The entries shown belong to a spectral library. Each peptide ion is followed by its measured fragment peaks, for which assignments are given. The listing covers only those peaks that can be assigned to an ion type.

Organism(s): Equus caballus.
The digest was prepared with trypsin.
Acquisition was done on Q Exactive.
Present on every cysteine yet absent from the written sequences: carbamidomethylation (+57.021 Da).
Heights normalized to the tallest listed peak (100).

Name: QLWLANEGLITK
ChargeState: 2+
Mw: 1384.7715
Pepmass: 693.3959
peak_list:
  101.0716: 18  # a1
  102.0555: 15  # immonium E
  129.1026: 78  # y1-H2O
  130.0867: 20  # y1-NH3
  147.1129: 39  # y1
  159.0920: 100  # immonium W
  214.1553: 74  # a2
  224.1393: 31  # b2-H2O
  225.1236: 28  # b2-NH3
  242.1500: 34  # b2
  248.1609: 35  # y2
  361.2448: 12  # y3
  411.2031: 27  # b3-NH3
  428.2296: 17  # b3
  531.3510: 14  # y5
  660.3951: 11  # y6
  774.4366: 17  # y7
  845.4737: 28  # y8
  958.5513: 13  # y9
  959.5585: 13  # y9 M+1
  1144.6351: 19  # y10
Reliability: almost certain, 99%

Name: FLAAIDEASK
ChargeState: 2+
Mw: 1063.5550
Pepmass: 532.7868
peak_list:
  120.0812: 100  # immonium F
  129.1026: 17  # y1-H2O
  147.1131: 7  # y1
  201.1234: 5  # internal ID-CO
  229.1185: 2  # internal ID
  233.1651: 47  # a2
  234.1449: 9  # y2
  245.0772: 4  # internal DE
  261.1601: 16  # b2
  300.1557: 4  # internal AID
  305.1824: 10  # y3
  316.1144: 5  # internal DEA
  332.1974: 5  # b3
  434.2246: 6  # y4
  549.2524: 5  # y5
  662.3360: 6  # y6
  733.3726: 8  # y7
  804.4106: 18  # y8
Reliability: almost certain, 99%